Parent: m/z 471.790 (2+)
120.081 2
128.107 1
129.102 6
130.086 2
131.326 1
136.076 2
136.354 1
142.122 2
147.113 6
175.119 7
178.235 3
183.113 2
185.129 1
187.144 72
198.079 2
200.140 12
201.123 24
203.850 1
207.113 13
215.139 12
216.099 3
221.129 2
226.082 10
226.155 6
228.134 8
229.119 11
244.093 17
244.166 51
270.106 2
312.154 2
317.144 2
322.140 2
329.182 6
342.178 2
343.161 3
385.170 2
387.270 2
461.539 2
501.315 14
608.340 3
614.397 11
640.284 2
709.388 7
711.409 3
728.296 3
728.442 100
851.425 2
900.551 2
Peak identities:
- 175.119: y1+
- 187.144: a2+
- 200.140: internal-IN-CO
- 215.139: b2+
- 228.134: internal-IN
- 312.154: b3-NH3+
- 329.182: b3+
- 342.178: internal-NLN
- 387.270: y3+
- 501.315: y4+
- 614.397: y5+
- 711.409: y6-NH3+
- 728.442: y6+
Hits:
1) TINLNIVR - 95%
Monoisotopic mass: 941.5658 Da
Intensity explained: 56%
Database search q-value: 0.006
Precursor neutral mass: 941.565 Da
Order not shown by the fragments: T1-I2, I6-V7

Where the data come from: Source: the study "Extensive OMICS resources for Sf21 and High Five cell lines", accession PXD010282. Species in the dataset: Spodoptera frugiperda and Trichoplusia ni. The sample: strain: High Five; material: cells; extract: tryptic peptides, high pH reversed-phase prefractionated; method: MaxQuant Andromeda peak list, HCD FTMS. Proteolysis: trypsin. These are deconvoluted peaks, so an ion of higher charge, the precursor included, can appear at its 1+ m/z.